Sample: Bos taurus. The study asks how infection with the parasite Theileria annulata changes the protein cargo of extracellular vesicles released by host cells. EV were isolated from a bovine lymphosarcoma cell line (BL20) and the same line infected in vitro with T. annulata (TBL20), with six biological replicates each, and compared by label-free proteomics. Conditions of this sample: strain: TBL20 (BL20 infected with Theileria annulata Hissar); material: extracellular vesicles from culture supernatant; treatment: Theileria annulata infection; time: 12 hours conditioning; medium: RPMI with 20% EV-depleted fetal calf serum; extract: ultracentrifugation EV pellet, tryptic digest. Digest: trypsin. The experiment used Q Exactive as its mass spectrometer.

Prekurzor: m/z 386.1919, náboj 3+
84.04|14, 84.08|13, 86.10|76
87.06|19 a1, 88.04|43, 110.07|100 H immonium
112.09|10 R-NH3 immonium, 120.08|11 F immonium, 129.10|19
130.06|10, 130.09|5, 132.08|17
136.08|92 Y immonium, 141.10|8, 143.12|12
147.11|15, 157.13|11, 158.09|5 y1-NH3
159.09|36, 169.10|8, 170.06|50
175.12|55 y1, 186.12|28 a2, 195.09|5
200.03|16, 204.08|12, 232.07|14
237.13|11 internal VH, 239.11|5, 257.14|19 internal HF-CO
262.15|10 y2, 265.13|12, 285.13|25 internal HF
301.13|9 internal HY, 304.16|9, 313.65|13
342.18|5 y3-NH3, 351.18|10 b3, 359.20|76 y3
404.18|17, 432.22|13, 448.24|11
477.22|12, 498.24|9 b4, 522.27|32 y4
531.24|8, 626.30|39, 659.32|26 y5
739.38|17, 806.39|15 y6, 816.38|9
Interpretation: NVHFHYPSR (confidence 0.99)
Modified residues: none | Elemental formula: C53H73N17O13 | Calculated monoisotopic mass: 1155.5574 Da | Precursor mass error: -3.0 ppm | Backbone bonds with an ion: 6 of 8 | Order not fixed by the main ion series: N1-H3